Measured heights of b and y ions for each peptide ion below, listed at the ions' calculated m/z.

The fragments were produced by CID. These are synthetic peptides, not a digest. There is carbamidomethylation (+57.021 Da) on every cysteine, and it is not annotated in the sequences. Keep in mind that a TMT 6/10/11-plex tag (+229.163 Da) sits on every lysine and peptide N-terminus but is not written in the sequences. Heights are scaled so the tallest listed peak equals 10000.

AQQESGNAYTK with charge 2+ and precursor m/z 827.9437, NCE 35
301.207(1818) b1+
376.276(6362) y1+
429.266(3635) b2+
477.323(3635) y2+
485.264(1818) y7++
557.324(6362) b3+
640.387(4546) y3+
686.367(10000) b4+
711.424(3635) y4+
773.399(7271) b5+
882.488(2727) y6+
944.464(4546) b7+
969.520(10000) y7+
1015.501(3635) b8+
1098.563(2727) y8+
1178.564(3635) b9+
1226.621(1818) y9+
1279.612(2727) b10+
1354.680(909) y10+

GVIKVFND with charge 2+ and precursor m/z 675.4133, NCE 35
248.088(200) y2+
287.192(700) b1+
386.260(1600) b2+
428.805(2900) b4++
478.339(3899) b5++
499.344(1100) b3+
551.873(3899) b6++
608.895(10000) b7++
851.482(1400) y5+
856.602(400) b4+
955.670(400) b5+
964.567(1700) y6+
1063.635(500) y7+
1102.739(300) b6+

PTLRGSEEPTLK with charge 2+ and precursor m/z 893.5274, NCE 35
376.276(3401) y1+
428.271(600) b2+
489.360(1500) y2+
516.792(100) y7++
541.355(700) b3+
550.301(200) b8++
590.407(500) y3+
598.827(300) b9++
623.354(400) y9++
649.351(300) b10++
679.896(800) y10++
687.460(10000) y4+
697.456(1700) b4+
705.893(800) b11++
730.420(100) y11++
754.477(300) b5+
816.503(4700) y5+
841.509(700) b6+
945.545(400) y6+
970.552(5200) b7+
1032.578(400) y7+
1089.599(3101) y8+
1099.594(8101) b8+
1196.647(100) b9+
1245.700(400) y9+
1297.695(700) b10+
1358.784(200) y10+
1410.779(2000) b11+
1459.832(100) y11+

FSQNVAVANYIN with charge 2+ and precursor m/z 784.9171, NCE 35
246.145(400) y2+
409.208(800) y3+
523.251(2000) y4+
594.288(3999) y5+
693.357(2000) y6+
706.372(400) b4+
764.394(2800) y7+
805.441(3601) b5+
876.478(3201) b6+
975.546(10000) b7+
977.505(400) y9+
1046.583(3601) b8+
1160.626(1600) b9+
1323.689(2000) b10+

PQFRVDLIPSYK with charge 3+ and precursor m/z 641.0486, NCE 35
362.216(1200) y4++
376.276(1500) y1+
379.729(900) b4++
429.263(200) b5++
455.282(500) b2+
475.300(100) y6++
486.777(9902) b6++
539.339(1700) y2+
543.319(3601) b7++
582.347(100) y8++
599.861(7900) b8++
602.350(600) b3+
626.371(2100) y3+
648.387(400) b9++
660.398(300) y9++
691.903(600) b10++
723.424(10000) y4+
733.932(300) y10++
758.451(300) b4+
773.435(500) b11++
797.961(400) y11++
836.508(1000) y5+
857.519(100) b5+
949.592(3000) y6+
972.546(300) b6+
1064.619(200) y7+
1085.630(700) b7+
1163.687(100) y8+
1198.715(1600) b8+

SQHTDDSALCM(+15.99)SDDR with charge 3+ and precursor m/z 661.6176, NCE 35
290.146(4083) y2+
291.664(1021) b3++
317.202(408) b1+
320.124(613) y5++
342.187(2450) b4++
400.139(5308) y6++
405.173(613) y3+
445.261(2246) b2+
457.214(6943) b6++
492.205(6123) y4+
500.730(5104) b7++
535.716(613) y9++
536.249(7554) b8++
582.320(4083) b3+
593.229(7147) y10++
639.240(6535) y5+
650.743(2246) y11++
672.806(1021) b10++
683.367(613) b4+
701.266(1225) y12++
746.324(1225) b11++
769.796(613) y13++
789.840(1021) b12++
798.394(817) b5+
799.271(10000) y6+
833.825(204) y14++
847.353(7147) b13++
904.867(3879) b14++
912.355(6123) y7+
913.421(3675) b6+
983.392(1634) y8+
1000.453(613) b7+
1070.424(2041) y9+
1071.490(2041) b8+
1184.574(1021) b9+
1185.451(1634) y10+
1300.478(1021) y11+
1401.526(204) y12+

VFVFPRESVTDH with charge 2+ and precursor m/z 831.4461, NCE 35
329.239(300) b1+
476.307(300) b2+
575.375(400) b3+
645.874(100) b9++
696.398(200) b10++
722.444(400) b4+
753.911(10000) b11++
940.448(200) y8+
1087.517(300) y9+
1186.585(100) y10+
1333.654(400) y11+
1506.815(200) b11+

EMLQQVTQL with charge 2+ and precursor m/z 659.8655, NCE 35
260.160(741) y2+
359.213(185) b1+
361.208(3889) y3+
460.277(1296) y4+
490.253(370) b2+
588.335(1482) y5+
603.337(5742) b3+
716.394(926) y6+
731.396(1852) b4+
829.478(185) y7+
859.455(3147) b5+
958.523(10000) b6+
960.518(370) y8+
1059.571(3333) b7+

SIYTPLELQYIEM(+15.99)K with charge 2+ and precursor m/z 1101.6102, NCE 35
430.286(4285) b2+
593.350(7144) b3+
652.354(1428) y3+
694.397(10000) b4+
904.534(1428) b6+
928.501(1428) y5+
1033.577(2856) b7+
1146.661(1428) b8+
1508.823(4285) y10+

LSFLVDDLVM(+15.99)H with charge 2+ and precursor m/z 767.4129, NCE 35
303.112(1600) y2+
315.649(1000) y5++
343.254(2300) b1+
402.181(600) y3+
430.286(700) b2+
479.239(100) y8++
515.265(2700) y4+
552.773(100) y9++
577.355(1400) b3+
596.289(100) y10++
630.292(2400) y5+
690.439(3401) b4+
745.319(5698) y6+
789.507(2600) b5+
844.387(400) y7+
904.534(5898) b6+
957.471(500) y8+
1019.561(10000) b7+
1104.539(600) y9+
1132.645(5200) b8+
1191.571(4600) y10+
1231.714(9199) b9+
1378.749(7002) b10+

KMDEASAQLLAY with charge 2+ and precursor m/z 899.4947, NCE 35
560.807(300) b6++
587.428(300) b1+
596.326(700) b7++
660.355(6001) b8++
716.897(10000) b9++
718.469(300) b2+
765.414(100) y7+
773.439(7700) b10++
808.958(6001) b11++
833.496(1100) b3+
962.538(200) b4+
1033.575(300) b5+
1120.607(200) b6+
1191.644(500) b7+
1319.703(400) b8+
1432.787(200) b9+